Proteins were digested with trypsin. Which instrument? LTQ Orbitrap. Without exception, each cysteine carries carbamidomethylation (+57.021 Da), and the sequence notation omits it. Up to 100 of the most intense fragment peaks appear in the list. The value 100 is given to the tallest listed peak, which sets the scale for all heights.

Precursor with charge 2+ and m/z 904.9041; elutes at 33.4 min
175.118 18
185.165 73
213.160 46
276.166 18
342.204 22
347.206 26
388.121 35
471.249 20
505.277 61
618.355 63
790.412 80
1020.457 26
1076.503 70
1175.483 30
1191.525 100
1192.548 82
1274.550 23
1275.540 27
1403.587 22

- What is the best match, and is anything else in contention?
  VLEEM[+15.9949]DGNDGDISAATR (confident, 99%)

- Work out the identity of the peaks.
  y1 175.12 | y2 276.17 | y3 347.21 | y5 505.28 | y6 618.36 | y8 790.41 | y11 1076.50 | y12 1191.53 | b2 213.16 | b3 342.20 | b4 471.25 | a2 185.17

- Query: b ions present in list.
  b2, b3 and b4.